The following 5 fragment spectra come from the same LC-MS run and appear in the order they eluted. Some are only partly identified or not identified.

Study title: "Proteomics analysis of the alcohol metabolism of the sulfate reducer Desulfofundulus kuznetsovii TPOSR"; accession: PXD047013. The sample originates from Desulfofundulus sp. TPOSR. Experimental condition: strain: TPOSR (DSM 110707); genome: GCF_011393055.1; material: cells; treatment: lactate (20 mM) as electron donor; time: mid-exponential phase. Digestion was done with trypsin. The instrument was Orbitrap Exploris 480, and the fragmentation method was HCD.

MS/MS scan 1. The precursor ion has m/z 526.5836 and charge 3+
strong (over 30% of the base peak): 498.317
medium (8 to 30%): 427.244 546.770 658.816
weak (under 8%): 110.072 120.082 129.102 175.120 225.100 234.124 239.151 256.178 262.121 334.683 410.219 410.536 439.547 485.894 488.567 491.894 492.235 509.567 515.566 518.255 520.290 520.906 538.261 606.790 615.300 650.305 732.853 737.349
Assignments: [(175.12, "y1"), (334.68, "y5++"), (518.26, "y8++"), (546.77, "y9++"), (615.30, "y10++"), (410.54, "y10+++"), (658.82, "y11++"), (439.55, "y11+++"), (488.57, "y12+++"), (262.12, "b2"), (538.26, "y9-NH3++"), (606.79, "y10-NH3++"), (650.31, "y11-NH3++"), (234.12, "a2"), (520.91, "precursor-NH3+++"), (110.07, "H immonium"), (120.08, "F immonium")]
Interpretation: NFSHGTHEEHARR [very strong, 99%]

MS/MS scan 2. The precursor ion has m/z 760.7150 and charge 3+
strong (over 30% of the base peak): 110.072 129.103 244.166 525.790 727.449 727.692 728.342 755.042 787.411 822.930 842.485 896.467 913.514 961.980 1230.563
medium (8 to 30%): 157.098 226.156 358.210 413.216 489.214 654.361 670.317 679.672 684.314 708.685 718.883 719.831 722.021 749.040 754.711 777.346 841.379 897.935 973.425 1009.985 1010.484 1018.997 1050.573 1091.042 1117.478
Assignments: [(244.17, "y2"), (358.21, "y3"), (727.45, "y7"), (913.51, "y9"), (1050.57, "y10"), (525.79, "y10++"), (654.36, "y13++"), (718.88, "y14++"), (787.41, "y15++"), (822.93, "y16++"), (896.47, "y17++"), (679.67, "y19+++"), (708.69, "y20+++"), (1091.04, "y21++"), (727.69, "y21+++"), (157.10, "b2"), (489.21, "b5"), (973.43, "b9"), (1117.48, "b11"), (1230.56, "b12"), (684.31, "b13++"), (719.83, "b14++"), (777.35, "b15++"), (841.38, "b17++"), (1019.00, "b20++"), (226.16, "y2-H2O"), (1009.99, "b20-H2O++"), (1010.48, "b20-NH3++"), (129.10, "a2"), (754.71, "precursor-H2O+++"), (755.04, "precursor-NH3+++"), (110.07, "H immonium")]
Interpretation: VGSNMFAHESGIHADGALKNPK [very strong, 99%]

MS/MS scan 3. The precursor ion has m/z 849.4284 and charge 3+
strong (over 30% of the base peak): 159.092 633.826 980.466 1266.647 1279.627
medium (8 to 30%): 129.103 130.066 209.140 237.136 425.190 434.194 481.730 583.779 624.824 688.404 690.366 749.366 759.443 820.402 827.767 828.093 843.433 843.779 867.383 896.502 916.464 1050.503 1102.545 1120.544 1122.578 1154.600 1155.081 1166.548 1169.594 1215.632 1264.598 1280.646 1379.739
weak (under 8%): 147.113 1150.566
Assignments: [(147.11, "y1"), (688.40, "y7"), (759.44, "y8"), (896.50, "y9"), (1169.59, "y12"), (1266.65, "y13"), (633.83, "y13++"), (1379.74, "y14"), (690.37, "y14++"), (867.38, "b7"), (434.19, "b7++"), (980.47, "b8"), (1166.55, "b9"), (583.78, "b9++"), (1279.63, "b10"), (129.10, "y1-H2O"), (624.82, "y13-H2O++"), (425.19, "b7-H2O++"), (916.46, "b8-CH4SO"), (481.73, "b8-H2O++"), (1102.55, "b9-CH4SO"), (1215.63, "b10-CH4SO"), (827.77, "precursor-CH4SO+++"), (843.43, "precursor-NH3+++"), (159.09, "W immonium")]
Interpretation: RM(ox)QGYNTLWLPGTDHAGIATQAK via the M+1 peak [strong, 90%]

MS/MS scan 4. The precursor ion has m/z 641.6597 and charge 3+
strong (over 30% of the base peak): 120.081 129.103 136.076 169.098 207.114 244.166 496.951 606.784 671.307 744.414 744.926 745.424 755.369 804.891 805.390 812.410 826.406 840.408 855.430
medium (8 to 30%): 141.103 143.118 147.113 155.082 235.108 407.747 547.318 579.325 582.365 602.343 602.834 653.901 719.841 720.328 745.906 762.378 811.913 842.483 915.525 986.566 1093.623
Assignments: [(147.11, "y1"), (244.17, "y2"), (582.37, "y6"), (755.37, "y14++"), (811.91, "y15++"), (855.43, "y16++"), (129.10, "y1-H2O"), (136.08, "Y immonium"), (812.41, "y15++ iso1")]
Interpretation: GGVSIAYLQIGDEPIGAPK and a calcium ion in place of two protons (+37.947 Da), position not fixed by the fragments [weak, 40%]

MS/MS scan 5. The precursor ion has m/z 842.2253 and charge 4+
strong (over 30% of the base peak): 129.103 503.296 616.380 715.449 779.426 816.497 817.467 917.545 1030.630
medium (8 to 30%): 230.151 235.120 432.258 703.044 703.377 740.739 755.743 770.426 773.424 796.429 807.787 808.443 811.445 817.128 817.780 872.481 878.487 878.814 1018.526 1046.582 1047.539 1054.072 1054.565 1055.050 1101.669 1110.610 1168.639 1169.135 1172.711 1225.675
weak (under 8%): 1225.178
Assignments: [(432.26, "y4"), (503.30, "y5"), (616.38, "y6"), (715.45, "y7"), (816.50, "y8"), (917.55, "y9"), (1030.63, "y10"), (1101.67, "y11"), (1172.71, "y12"), (811.45, "y24+++"), (230.15, "b2"), (755.74, "b22+++"), (1168.64, "b23++"), (779.43, "b23+++"), (1225.18, "b24++"), (817.13, "b24+++"), (129.10, "y1-H2O"), (1054.07, "y21-H2O++"), (1054.57, "y21-NH3++"), (1169.14, "b23++ iso1"), (1225.68, "b24++ iso1")]
Interpretation: TKPHVNVGTIGHVDHGKTTLTAAITTVLAT(fo)VGK [weak, 40%]